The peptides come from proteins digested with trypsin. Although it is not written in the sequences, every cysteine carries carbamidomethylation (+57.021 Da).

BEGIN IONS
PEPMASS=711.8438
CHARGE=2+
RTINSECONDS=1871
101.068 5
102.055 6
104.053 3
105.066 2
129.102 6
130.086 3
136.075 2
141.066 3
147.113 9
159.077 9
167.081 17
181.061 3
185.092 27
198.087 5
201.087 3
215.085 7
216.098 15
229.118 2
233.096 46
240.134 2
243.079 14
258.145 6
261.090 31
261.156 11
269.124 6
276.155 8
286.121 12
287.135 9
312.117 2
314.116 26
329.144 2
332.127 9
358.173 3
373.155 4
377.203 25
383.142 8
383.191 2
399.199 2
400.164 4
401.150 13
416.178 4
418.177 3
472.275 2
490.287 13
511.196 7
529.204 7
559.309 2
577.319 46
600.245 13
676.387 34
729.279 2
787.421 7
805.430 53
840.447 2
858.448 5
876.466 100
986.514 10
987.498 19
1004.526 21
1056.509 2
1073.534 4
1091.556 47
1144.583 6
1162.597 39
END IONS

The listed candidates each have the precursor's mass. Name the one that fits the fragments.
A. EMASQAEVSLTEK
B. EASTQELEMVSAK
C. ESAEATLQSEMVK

Chosen: A (EMASQAEVSLTEK).

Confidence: 0.99
Marked peaks: 147.113 is y1, 276.155 is y2, 377.203 is y3, 490.287 is y4, 577.319 is y5, 676.387 is y6, 805.430 is y7, 876.466 is y8, 1004.526 is y9, 1091.556 is y10, 1162.597 is y11, 261.090 is b2, 332.127 is b3, 129.102 is y1-H2O, 130.086 is y1-NH3, 258.145 is y2-H2O, 472.275 is y4-H2O, 559.309 is y5-H2O, 787.421 is y7-H2O, 986.514 is y9-H2O, 987.498 is y9-NH3, 1144.583 is y11-H2O, 243.079 is b2-H2O, 314.116 is b3-H2O, 401.150 is b4-H2O, 529.204 is b5-H2O, 600.245 is b6-H2O, 102.055 is a1, 233.096 is a2, 141.066 is internal AS-H2O, 159.077 is internal AS, 198.087 is internal SQ-H2O, 201.087 is internal AE, 216.098 is internal SQ, 229.118 is internal EV, 269.124 is internal ASQ-H2O, 287.135 is internal ASQ, 329.144 is internal QAE, 358.173 is internal ASQA, 416.178 is internal SQAE, 418.177 is internal MASQ, 104.053 is imm M